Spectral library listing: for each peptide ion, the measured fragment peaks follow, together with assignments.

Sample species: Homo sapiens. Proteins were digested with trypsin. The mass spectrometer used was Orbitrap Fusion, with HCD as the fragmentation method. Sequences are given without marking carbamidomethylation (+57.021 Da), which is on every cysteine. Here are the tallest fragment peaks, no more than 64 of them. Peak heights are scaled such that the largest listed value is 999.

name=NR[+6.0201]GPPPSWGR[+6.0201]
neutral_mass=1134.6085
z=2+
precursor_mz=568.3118
129.102=152
133.127=84
136.075=171
137.116=373
143.081=84
143.390=74
155.081=79 internal-GP
155.127=71
159.092=71 Imm-W
175.119=72
181.138=203 y(1)
185.127=154
193.108=92
210.026=450
221.134=72 y(2)-NH3
260.145=278 b(2)-NH3
277.171=184 b(2)
334.192=85 b(3)
354.138=91
401.218=80
401.718=112 y(7)++
490.256=71
502.778=94 y(9)-NH3++
511.284=121 y(9)++
518.268=78
528.303=92 b(5)
529.306=135
533.286=119
533.451=173
533.619=108
541.126=79
541.337=77
550.795=293
551.811=77
558.795=73
559.303=248 prec-H2O++
559.800=974 prec-NH3++
561.917=91
586.309=81
608.322=226 y(5)
635.368=97
644.343=83
667.325=81
699.366=72
705.377=227 y(6)
712.378=192 b(7)
723.400=166
731.842=81
741.274=122
741.423=88
796.438=87
802.434=355 y(7)
835.477=93
853.341=87
859.453=999 y(8)
866.483=83
869.470=259
898.458=92 b(8)
955.484=93 b(9)
956.476=94
973.488=152
997.530=115
1000.501=204
1102.648=109
Estimated probability: 0.99